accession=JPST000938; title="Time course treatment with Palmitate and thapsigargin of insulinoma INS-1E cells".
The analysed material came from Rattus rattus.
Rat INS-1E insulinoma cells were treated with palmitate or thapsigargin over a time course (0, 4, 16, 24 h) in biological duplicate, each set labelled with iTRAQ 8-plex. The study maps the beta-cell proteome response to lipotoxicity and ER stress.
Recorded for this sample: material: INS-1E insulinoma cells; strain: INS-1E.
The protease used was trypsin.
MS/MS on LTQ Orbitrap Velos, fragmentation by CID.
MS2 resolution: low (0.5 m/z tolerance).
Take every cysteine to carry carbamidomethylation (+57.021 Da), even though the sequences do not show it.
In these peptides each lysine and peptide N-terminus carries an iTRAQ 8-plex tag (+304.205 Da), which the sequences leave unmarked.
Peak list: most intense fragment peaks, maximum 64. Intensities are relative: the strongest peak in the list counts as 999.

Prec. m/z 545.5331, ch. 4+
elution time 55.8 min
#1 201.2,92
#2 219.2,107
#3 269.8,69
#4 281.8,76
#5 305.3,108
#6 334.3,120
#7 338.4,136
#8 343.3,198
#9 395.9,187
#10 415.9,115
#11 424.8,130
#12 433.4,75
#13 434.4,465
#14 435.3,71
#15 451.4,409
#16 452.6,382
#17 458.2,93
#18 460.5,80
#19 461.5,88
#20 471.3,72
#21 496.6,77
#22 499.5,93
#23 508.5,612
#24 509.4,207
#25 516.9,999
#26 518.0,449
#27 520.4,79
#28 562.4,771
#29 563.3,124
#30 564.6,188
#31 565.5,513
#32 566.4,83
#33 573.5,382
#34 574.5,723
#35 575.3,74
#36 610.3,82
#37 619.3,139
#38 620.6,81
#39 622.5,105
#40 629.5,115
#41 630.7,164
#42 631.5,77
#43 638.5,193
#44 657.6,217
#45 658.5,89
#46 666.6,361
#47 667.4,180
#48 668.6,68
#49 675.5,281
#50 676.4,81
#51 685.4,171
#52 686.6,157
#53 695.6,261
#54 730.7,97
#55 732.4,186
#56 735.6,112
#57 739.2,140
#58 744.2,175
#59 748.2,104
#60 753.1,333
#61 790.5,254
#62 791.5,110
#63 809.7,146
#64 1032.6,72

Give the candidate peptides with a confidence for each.
EQLDNQLDAYM(+15.99)SK - 99%

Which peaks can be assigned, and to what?
269.8: y2^2 | 281.8: b2^2 | 343.3: y3^2 | 424.8: y4^2 | 433.4: y1-H2O | 434.4: b1 | 435.3: b1 isotope | 451.4: y1 | 460.5: y5^2 | 516.9: b6^2 | 520.4: y2-H2O | 562.4: b2 | 563.3: b2 isotope | 564.6: b7-H2O^2 | 573.5: b7^2 | 574.5: y7^2 | 638.5: y8^2 | 666.6: b9^2 | 675.5: b3 | 676.4: b3 isotope | 685.4: y3 | 695.6: y9^2 | 739.2: b10-H2O^2 | 748.2: b10^2 | 753.1: y10^2 | 790.5: b4 | 791.5: b4 isotope | 809.7: y11^2 | 1032.6: b6

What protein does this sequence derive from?
Chromatin target of PRMT1 protein (Chtop, Q498T2, Rattus norvegicus), residues 214 to 226; the same sequence is also encoded elsewhere (other genes: 1).

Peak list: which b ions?
b1, b2, b3, b4, b6, b7, b9 and b10.

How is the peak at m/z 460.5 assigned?
At m/z 460.5 the ion is y5^2, which denotes the last 5 residues (AYMSK), charge 2+.

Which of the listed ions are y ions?
y1, y2, y3, y4, y5, y7, y8, y9, y10 and y11.